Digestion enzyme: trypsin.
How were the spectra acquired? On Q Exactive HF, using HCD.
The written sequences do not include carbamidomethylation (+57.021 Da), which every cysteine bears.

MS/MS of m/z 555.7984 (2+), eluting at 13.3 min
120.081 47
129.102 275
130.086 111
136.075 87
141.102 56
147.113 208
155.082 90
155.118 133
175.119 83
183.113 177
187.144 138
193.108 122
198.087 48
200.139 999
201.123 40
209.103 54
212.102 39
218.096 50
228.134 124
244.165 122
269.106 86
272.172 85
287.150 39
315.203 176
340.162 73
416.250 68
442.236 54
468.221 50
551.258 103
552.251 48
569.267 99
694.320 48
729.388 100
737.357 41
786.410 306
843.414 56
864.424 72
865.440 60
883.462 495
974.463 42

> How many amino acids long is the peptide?
The peptide has 11 residues.

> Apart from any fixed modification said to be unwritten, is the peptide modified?
No.

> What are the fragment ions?
147.113 [y1] | 315.203 [y3] | 416.250 [y4] | 729.388 [y7] | 786.410 [y8] | 883.462 [y9] | 442.236 [y9^2+] | 228.134 [b2] | 129.102 [y1-H2O] | 130.086 [y1-NH3] | 201.123 [y2-NH3] | 200.139 [a2] | 155.082 [internal PG] | 212.102 [internal PGG] | 340.162 [internal PGGQ] | 468.221 [internal PGGQQ] | 569.267 [internal PGGQQT]

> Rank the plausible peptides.
  NLPGGQQTPAK | 99%

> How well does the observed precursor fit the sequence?
The mass error is -0.6 ppm, as the calculated m/z is 555.7987.

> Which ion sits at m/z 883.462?
The peak at m/z 883.462 belongs to y9, i.e. the last 9 residues (PGGQQTPAK), charge 1+.

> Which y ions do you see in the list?
y1, y3, y4, y7, y8 and y9.